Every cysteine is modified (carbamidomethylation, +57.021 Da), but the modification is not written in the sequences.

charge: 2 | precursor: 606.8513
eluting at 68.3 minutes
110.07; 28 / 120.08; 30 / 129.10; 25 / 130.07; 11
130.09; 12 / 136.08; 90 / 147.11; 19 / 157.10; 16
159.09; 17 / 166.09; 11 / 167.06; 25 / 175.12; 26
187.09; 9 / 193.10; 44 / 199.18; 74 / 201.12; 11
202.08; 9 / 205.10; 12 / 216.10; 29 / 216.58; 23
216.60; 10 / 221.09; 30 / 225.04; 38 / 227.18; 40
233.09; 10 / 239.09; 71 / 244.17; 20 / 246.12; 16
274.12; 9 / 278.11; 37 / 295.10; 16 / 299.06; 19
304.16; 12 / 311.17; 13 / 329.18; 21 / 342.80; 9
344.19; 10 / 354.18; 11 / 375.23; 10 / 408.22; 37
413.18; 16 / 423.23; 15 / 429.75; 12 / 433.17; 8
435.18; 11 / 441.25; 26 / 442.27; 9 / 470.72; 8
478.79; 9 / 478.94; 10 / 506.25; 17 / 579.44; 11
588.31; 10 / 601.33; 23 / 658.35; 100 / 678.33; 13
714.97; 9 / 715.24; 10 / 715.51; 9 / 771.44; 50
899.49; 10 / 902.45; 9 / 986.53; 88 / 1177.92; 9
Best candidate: ILSQLGPESLR - firm
Error: +0.5 ppm; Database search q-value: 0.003; From protein: Nascent polypeptide-associated complex subunit beta (A0A0F7SK58); Taxon: Phaffia rhodozyma; Measured neutral mass: 1211.688 Da; Specificity: one end was not made by the enzyme
Peak annotations: [(175.12, "y1"), (199.18, "a2"), (227.18, "b2"), (311.17, "int(LSQ-H2O)"), (329.18, "int(LSQ)"), (375.23, "y3"), (441.25, "y8-H2O++"), (442.27, "b4"), (601.33, "y5"), (658.35, "y6"), (771.44, "y7"), (899.49, "y8"), (986.53, "y9")]

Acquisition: Sample origin: Phaffia rhodozyma. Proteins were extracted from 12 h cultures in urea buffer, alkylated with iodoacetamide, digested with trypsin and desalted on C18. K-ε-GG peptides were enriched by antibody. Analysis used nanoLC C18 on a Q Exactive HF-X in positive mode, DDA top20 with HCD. The sample: strain: CBS 6938; genotype: wild type; material: cells; time: 12 h culture; extract: K-ε-GG ubiquitin remnant peptide enrichment. Proteins were subjected to digestion with trypsin. The fragmentation method was HCD, and the measurements were made on Q Exactive HF-X.